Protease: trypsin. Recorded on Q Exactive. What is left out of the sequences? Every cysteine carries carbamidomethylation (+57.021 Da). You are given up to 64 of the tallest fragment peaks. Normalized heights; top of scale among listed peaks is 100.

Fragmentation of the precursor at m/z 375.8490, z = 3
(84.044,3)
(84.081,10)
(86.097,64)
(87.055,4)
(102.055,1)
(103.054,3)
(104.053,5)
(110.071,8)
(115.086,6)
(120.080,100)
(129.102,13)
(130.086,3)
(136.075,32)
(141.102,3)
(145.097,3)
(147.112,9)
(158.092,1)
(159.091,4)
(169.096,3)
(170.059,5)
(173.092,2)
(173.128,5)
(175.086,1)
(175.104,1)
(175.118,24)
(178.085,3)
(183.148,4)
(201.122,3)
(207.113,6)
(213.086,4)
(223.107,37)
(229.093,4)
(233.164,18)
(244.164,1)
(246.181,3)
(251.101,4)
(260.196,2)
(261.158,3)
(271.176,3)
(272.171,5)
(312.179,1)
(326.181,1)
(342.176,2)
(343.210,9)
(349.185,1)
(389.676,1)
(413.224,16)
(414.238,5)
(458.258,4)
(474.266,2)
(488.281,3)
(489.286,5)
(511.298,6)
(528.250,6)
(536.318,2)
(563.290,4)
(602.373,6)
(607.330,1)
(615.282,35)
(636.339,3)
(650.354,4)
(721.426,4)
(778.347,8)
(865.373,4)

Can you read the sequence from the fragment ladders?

The neutral mass is 1124.525 Da for the 3+ precursor at m/z 375.8490.

Here is the y series, read from the C-terminus and starting from water plus a proton (19.018):
y1 175.118: +156.100 = R
y2 312.179: +137.061 = H
y3 413.224: +101.045 = T
y4 528.250: +115.026 = D
y5 615.282: +87.032 = S
y6 778.347: +163.065 = Y
y7 865.373: +87.026 = S
Subtracting the last y ion from MH+: 260.16 = a mass that would fit F + L/I

That gives {260.16}SYSDTHR; these steps do not settle the rest.

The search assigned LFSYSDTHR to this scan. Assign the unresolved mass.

260.16 Da is LF, whose residues add up to 260.152.
Total: 1124.525 Da calculated, 1124.525 Da from the precursor.

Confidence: 99%
Fragment matches:
175.118	y1
312.179	y2
413.224	y3
207.113	y3++
528.250	y4
615.282	y5
778.347	y6
389.676	y6++
865.373	y7
261.158	b2
158.092	y1-NH3
233.164	a2
223.107	internal SY-CO
251.101	internal SY
86.097	imm L/I
110.071	imm H
120.080	imm F
136.075	imm Y